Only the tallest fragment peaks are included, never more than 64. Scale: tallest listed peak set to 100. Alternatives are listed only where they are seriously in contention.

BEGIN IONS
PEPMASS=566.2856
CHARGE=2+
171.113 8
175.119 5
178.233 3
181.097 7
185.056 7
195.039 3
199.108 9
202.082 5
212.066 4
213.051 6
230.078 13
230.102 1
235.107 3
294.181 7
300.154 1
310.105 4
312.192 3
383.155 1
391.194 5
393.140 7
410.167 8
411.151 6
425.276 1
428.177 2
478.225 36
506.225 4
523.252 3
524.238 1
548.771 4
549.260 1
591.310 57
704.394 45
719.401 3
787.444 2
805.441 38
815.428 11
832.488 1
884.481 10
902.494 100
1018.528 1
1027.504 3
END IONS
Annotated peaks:
175.119  y1 +R
391.194  y3 +SE
478.225  y4 +S
591.310  y5 +L
704.394  y6 +L
805.441  y7 +T
902.494  y8 +P
230.078  b2 +DN
428.177  b4 +PT
884.481  y8-18
212.066  b2-18
213.051  b2-17
310.105  b3-17
410.167  b4-18
411.151  b4-17
523.252  b5-18
524.238  b5-17
202.082  a2
171.113  int. PT-28
181.097  int. PT-18
199.108  int. PT
294.181  int. PTL-18
312.192  int. PTL
425.276  int. PTLL
Proposed sequence: DNPTLLSSER
Probability correct: 99%
Alternatives: none
Elemental formula: C46H78N14O19 | Monoisotopic mass: 1130.5568 Da | Mass error: -0.1 ppm | Intensity explained: 87% | Cleavages seen: 7 of 9 | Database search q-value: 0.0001 | Organism: Trichoplusia ni | Observed mass: 1130.557 Da | Order not shown by the fragments: D1-N2, S8-E9

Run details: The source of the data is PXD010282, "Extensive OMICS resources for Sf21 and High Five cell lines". Species listed for the study: Spodoptera frugiperda and Trichoplusia ni. Sample details: strain: High Five; material: cells; extract: tryptic peptides, high pH reversed-phase prefractionated; method: MaxQuant Andromeda peak list, HCD FTMS. Digestion was done with trypsin. Fragment peaks have been charge-reduced to 1+ wherever their charge could be determined.